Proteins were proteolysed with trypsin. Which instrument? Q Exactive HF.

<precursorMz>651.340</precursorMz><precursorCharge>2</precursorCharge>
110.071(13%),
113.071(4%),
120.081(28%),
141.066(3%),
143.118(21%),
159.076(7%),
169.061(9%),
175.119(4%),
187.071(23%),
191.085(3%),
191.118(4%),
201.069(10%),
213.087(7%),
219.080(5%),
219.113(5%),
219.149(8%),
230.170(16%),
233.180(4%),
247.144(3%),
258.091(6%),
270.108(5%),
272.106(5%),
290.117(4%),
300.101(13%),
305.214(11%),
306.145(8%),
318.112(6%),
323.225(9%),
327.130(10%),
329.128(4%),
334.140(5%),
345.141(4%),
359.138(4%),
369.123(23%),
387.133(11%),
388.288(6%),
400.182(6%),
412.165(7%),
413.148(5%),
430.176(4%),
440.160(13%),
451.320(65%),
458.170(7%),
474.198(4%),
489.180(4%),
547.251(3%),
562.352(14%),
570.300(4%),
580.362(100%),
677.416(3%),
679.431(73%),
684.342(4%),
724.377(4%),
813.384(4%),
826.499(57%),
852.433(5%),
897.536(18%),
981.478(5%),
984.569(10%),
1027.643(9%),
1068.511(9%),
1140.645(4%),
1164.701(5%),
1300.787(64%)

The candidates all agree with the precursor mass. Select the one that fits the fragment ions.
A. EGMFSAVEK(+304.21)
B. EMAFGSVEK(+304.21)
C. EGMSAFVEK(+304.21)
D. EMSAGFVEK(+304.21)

C: EGMSAFVEK(+304.21). Count the b and y ions that match: 6 for A, 3 for B, 8 for C and 4 for D.

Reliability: very strong, 99%
Peaks accounted for: y2 580.362 | y3 679.431 | y1 451.320 | y4 826.499 | imm. F 120.081 | b2 187.071 | y5 897.536 | y2-H2O 562.352 | b3-H2O 300.101 | cleaved tag 305.214 | b4-H2O 387.133 | int. MS-H2O 201.069 | y6 984.569 | b2-H2O 169.061 | int. FV-CO 219.149 | int. SAF 306.145 | a2 159.076 | b5-H2O 458.170 | b3 318.112 | int. AF 219.113 | int. MS 219.080 | a3 290.117 | int. AF-CO 191.118 | int. MS-CO 191.085 | int. FV 247.144